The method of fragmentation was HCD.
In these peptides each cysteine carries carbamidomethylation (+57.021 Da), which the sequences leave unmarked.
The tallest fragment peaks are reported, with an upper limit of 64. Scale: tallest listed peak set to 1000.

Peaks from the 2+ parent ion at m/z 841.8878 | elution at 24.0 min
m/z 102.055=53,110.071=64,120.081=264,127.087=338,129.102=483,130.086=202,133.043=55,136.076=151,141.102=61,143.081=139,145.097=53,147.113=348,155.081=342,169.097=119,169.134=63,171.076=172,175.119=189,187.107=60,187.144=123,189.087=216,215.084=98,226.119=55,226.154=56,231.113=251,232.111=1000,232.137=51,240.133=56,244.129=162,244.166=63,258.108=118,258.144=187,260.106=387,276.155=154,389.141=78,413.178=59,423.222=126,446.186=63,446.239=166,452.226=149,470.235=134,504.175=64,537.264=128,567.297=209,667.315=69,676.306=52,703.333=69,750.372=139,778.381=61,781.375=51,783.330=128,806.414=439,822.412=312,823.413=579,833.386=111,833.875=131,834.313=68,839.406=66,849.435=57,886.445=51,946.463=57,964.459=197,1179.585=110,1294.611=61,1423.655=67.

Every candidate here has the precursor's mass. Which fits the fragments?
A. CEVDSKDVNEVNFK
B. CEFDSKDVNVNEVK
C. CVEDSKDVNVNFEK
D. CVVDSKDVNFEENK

C, sequence CVEDSKDVNVNFEK. The matched b and y ions number 9 for A, 1 for B, 14 for C and 3 for D.

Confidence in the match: firm, 99%
Interpreted peaks: 147.113 (y1), 276.155 (y2), 423.222 (y3), 537.264 (y4), 750.372 (y6), 849.435 (y7), 964.459 (y8), 1179.585 (y10), 1294.611 (y11), 1423.655 (y12), 260.106 (b2), 389.141 (b3), 504.175 (b4), 834.313 (b7), 129.102 (y1-H2O), 130.086 (y1-NH3), 258.144 (y2-H2O), 946.463 (y8-H2O), 703.333 (y12-H2O++), 133.043 (a1), 232.111 (a2), 833.386 (precursor-NH3++), 446.186 (int(DSKD)), 102.055 (immonium E), 120.081 (immonium F)